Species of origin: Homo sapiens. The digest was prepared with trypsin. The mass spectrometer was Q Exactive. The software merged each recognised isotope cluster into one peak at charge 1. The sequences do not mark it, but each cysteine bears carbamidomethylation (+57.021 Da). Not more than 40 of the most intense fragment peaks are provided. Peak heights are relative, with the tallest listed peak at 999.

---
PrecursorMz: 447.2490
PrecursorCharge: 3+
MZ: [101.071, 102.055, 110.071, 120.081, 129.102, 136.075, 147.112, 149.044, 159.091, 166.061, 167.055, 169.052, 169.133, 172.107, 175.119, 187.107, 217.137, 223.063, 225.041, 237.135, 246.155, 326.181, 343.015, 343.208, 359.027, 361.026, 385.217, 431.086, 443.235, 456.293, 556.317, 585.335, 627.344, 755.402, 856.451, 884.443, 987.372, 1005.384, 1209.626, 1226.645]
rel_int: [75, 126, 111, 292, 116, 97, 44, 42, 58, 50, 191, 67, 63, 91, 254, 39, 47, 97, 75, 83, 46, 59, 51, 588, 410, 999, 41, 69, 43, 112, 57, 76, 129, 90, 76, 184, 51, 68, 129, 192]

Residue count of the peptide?
Length: 11 residues.

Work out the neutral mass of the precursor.
1338.725 Da, where the mass equals 3 times (m/z − 1.00728).

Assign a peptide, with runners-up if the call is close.
IDRLEQELPAR
Match confidence: very high, 99%
Other possibilities: none found

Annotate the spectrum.
343.21 y_3
175.12 y_1
1226.65 y_10
884.44 b_7
1209.63 y_10-NH3
627.34 b_5
102.06 imm E
456.29 y_4
172.11 y_3^2
755.40 b_6
856.45 a_7
585.34 y_5
101.07 imm Q
326.18 y_3-NH3
556.32 y_9^2
246.16 y_2
385.22 b_3

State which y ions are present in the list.
y1, y2, y3, y4, y5, y9 and y10.

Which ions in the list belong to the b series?
b3, b5, b6 and b7.

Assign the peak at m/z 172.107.
The peak at m/z 172.107 is assigned to y_3^2, which represents the last 3 residues (PAR), charge 2+.